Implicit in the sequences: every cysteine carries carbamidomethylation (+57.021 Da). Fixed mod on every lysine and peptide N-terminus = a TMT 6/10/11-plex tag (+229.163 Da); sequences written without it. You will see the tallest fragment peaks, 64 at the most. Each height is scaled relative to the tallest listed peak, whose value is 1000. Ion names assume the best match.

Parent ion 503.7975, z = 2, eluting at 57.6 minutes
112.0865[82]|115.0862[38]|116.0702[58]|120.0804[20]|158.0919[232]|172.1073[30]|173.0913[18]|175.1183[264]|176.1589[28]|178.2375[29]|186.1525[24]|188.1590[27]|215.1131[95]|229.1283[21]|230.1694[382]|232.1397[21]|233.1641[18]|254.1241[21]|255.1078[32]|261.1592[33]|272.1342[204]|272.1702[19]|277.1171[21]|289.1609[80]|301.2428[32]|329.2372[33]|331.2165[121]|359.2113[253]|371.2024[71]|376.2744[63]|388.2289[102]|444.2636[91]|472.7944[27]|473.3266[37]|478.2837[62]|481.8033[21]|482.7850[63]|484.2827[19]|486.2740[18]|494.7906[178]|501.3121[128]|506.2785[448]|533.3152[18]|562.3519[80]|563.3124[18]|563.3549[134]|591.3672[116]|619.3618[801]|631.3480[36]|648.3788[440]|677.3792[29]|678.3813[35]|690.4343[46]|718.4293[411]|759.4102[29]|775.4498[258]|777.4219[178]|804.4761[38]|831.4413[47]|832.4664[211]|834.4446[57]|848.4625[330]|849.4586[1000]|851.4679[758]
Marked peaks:
175.1183: y1
232.1397: y2
289.1609: y3
388.2289: y4
501.3121: y5
648.3788: y6
359.2113: b1
506.2785: b2
619.3618: b3
718.4293: b4
775.4498: b5
832.4664: b6
158.0919: y1-NH3
215.1131: y2-NH3
272.1342: y3-NH3
371.2024: y4-NH3
484.2827: y5-NH3
631.3480: y6-NH3
331.2165: a1
478.2837: a2
591.3672: a3
690.4343: a4
804.4761: a6
494.7906: prec-H2O 2+
233.1641: internal FL-CO
261.1592: internal FL
112.0865: R-NH3 immonium
120.0804: F immonium
230.1694: intact tag
Assignment: EFLVGGR
ID confidence: very strong
Calculated monoisotopic mass: 1005.5810 Da
Share of listed intensity explained: 60%
Bond coverage: 6 of 6
Species: Felis catus
Neutral mass: 1005.580 Da

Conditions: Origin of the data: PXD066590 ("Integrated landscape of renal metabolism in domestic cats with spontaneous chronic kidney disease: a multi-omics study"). The sample was sourced from Felis catus. The sample: material: kidney cortex. The peptides come from proteins digested with trypsin. The instrument was Orbitrap Fusion Lumos.